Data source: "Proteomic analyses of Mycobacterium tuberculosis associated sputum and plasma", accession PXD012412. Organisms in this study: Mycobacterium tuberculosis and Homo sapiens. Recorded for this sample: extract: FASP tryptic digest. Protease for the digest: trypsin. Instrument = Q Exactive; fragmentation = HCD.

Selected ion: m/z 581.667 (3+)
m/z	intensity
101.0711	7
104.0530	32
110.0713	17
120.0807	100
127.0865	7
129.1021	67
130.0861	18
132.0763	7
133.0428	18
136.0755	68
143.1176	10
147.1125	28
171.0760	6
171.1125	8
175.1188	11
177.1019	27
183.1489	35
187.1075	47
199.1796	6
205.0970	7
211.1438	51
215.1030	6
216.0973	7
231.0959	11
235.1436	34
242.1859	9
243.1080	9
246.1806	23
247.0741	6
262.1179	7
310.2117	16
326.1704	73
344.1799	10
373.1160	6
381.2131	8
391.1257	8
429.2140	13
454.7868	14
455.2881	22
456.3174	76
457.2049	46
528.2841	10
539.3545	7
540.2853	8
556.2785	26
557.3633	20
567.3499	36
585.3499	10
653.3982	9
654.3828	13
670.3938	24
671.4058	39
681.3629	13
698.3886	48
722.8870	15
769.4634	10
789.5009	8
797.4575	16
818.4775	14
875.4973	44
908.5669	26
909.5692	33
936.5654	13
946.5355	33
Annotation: 147.1125 is y1 +K; 246.1806 is y2 +V; 456.3174 is y4 +PL; 557.3633 is y5 +T; 671.4058 is y6 +N; 818.4775 is y7 +F; 875.4973 is y8 +G; 946.5355 is y9 +A; 242.1859 is b2 +KI; 567.3499 is b5 +PLD; 698.3886 is b6 +M; 797.4575 is b7 +V; 129.1021 is y1-H2O; 130.0861 is y1-NH3; 539.3545 is y5-H2O; 653.3982 is y6-H2O; 654.3828 is y6-NH3; 681.3629 is b6-NH3; 528.2841 is b10-NH3^2+; 670.3938 is a6; 769.4634 is a7; 143.1176 is int VA-CO; 171.1125 is int VA; 177.1019 is int GF-CO; 183.1489 is int IP-CO; 205.0970 is int GF; 211.1438 is int IP; 216.0973 is int NT; 247.0741 is int DM; 262.1179 is int FN; 310.2117 is int PLV; 326.1704 is int PLD; 556.2785 is int PLDMV; 104.0530 is immonium M; 120.0807 is immonium F
Peptide candidates:
* KIPLDMVAGFNTPLVK, very high
Modifications: none | Formula: C81H135N19O21S | Share of listed intensity explained: 66% | Taxon: Homo sapiens | Termini: one end was not made by the enzyme | Stretches of unproven order: K1-I2, P3-D5, P13-L14